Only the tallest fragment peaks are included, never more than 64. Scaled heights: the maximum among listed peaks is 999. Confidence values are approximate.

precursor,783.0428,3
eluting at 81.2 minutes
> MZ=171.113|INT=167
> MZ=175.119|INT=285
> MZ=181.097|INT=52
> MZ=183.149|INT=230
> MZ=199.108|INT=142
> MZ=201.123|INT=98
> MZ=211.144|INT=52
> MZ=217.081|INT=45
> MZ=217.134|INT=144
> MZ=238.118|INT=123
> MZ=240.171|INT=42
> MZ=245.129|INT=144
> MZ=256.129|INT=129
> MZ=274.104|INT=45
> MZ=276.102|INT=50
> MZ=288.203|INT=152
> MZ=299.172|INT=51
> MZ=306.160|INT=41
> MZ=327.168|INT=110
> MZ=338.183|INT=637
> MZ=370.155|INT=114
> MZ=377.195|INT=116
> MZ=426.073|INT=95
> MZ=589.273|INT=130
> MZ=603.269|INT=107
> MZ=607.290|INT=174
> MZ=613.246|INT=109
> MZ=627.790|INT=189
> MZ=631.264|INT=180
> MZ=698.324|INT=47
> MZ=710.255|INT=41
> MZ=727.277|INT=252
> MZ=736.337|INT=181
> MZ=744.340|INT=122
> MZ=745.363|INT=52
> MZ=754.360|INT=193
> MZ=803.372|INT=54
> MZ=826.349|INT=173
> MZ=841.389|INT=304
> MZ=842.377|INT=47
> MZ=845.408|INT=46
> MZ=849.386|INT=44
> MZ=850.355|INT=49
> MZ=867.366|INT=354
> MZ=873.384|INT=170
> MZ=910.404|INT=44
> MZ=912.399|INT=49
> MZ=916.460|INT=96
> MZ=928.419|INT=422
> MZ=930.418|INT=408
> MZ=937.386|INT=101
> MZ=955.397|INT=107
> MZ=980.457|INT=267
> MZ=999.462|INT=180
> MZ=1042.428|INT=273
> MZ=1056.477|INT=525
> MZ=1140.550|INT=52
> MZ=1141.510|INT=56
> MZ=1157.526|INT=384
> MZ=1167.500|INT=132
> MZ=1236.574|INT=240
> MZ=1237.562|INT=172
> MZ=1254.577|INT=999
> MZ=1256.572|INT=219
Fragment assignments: y1+ 175.119; y2+ 306.160; y3+ 377.195; y5+ 607.290; y6+ 754.360; y7+ 841.389; y8+ 928.419; y9+ 999.462; y10+ 1056.477; y11+ 1157.526; y12+ 1254.577; y12++ 627.790; b5+ 589.273; b6+ 736.337; b7+ 867.366; b8+ 980.457; y8-H2O+ 910.404; y12-H2O+ 1236.574; y12-NH3+ 1237.562; b7-CH4SO+ 803.372; b7-NH3+ 850.355; b8-CH4SO+ 916.460; internal-PT-CO 171.113; internal-PT-H2O 181.097; internal-LP-CO 183.149; internal-PT 199.108; internal-LP 211.144; internal-PTG-H2O 238.118; internal-PTG 256.129; internal-M(ox)Q 276.102; internal-PTGA 327.168
Potential peptides:
  LAM(ox)QEFMILPTGASSFTEAMR 98%
Mods: oxidation on M3; Formula: C102H163N25O32S3; Calculated monoisotopic mass: 2346.1058 Da; Backbone bonds with an ion: 15 of 20; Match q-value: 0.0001; Source protein: Enolase (DPMN_159151, A0A9D4IQG2); Residues: 163-183; Organism: Dreissena polymorpha; Measured neutral mass: 2346.107 Da; Residues the ladder does not order: L1-E5, T17-E18

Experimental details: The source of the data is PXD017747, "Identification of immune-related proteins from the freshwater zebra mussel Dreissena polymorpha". The analysed material came from Dreissena polymorpha. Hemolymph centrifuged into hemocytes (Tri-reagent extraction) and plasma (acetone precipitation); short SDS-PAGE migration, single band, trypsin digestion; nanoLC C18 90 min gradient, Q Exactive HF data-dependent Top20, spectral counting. The digesting enzyme was trypsin. MS used: Q Exactive HF.